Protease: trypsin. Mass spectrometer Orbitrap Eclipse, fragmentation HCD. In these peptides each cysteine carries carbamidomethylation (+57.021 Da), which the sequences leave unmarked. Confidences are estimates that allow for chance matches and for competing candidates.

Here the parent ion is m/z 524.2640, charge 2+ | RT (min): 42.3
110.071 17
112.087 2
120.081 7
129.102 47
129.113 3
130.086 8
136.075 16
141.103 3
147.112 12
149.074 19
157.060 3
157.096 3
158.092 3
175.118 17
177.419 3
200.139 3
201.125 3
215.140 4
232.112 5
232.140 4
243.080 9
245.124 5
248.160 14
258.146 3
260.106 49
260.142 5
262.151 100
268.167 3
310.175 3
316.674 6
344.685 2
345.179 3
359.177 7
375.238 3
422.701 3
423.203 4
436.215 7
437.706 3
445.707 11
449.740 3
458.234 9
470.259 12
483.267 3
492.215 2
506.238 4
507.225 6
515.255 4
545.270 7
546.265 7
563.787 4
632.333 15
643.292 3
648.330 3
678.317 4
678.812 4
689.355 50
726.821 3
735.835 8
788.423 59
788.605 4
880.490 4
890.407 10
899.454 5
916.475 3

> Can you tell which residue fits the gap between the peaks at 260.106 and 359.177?
The gap equals 99.071 and corresponds to valine (V), which has a residue mass of 99.068.

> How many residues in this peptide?
It has 10 residues.

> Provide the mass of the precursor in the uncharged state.
1046.513 Da, found by subtracting 1.00728 from the m/z and multiplying the difference by 2.

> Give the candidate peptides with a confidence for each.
{"MQVGPVSSSR": "firm"}

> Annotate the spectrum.
262.151,y2
788.423,y8
689.355,y7
260.106,b2
129.102,internal-VG-CO
175.118,y1
632.333,y6
243.080,b2-NH3
436.215,y4
359.177,b3
316.674,y6 2+
899.454,y9-NH3
232.112,a2
245.124,y2-NH3
515.255,parent-H2O 2+
449.740,y9-H2O 2+
129.113,imm(R)
157.096,internal-VG
916.475,y9
158.092,y1-NH3
345.179,y7 2+
112.087,imm(R-NH3)

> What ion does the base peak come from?
m/z 262.151 is y2: the last 2 residues (SR), charge 1+.

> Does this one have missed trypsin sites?
No.